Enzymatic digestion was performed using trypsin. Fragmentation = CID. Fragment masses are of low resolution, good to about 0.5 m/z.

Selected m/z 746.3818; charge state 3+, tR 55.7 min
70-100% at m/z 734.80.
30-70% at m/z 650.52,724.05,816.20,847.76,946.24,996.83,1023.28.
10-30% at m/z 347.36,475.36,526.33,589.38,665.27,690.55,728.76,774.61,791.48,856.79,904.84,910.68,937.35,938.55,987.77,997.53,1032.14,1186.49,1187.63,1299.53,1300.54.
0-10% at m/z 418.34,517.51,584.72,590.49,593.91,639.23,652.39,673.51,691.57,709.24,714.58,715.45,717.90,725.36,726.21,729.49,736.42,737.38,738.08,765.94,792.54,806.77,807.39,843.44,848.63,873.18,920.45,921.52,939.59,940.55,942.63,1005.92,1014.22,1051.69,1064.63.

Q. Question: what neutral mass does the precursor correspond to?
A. Multiplying (m/z − 1.00728) by 3 gives a neutral mass of 2236.124 Da.

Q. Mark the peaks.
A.
347.36	y3
418.34	y4
475.36	y5
589.38	y6
690.55	y7
791.48	y8
938.55	y9
1051.69	y10
856.79	y17(2+)
1005.92	y20(2+)
526.33	b5
843.44	b8
593.91	b12(2+)
650.52	b13(2+)
724.05	b14(2+)
774.61	b15(2+)
910.68	b18(2+)
946.24	b19(2+)
996.83	b20(2+)
1032.14	b21(2+)
920.45	y9-H2O
921.52	y9-NH3
816.20	b16-H2O(2+)
873.18	b17-H2O(2+)
987.77	b20-H2O(2+)
1023.28	b21-H2O(2+)
590.49	y6 isotope
691.57	y7 isotope
792.54	y8 isotope
939.59	y9 isotope

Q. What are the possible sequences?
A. LINANPYGNGTAIFTTNGATAR
Match confidence: high, 99%

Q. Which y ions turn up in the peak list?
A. y3, y4, y5, y6, y7, y8, y9, y10, y17 and y20.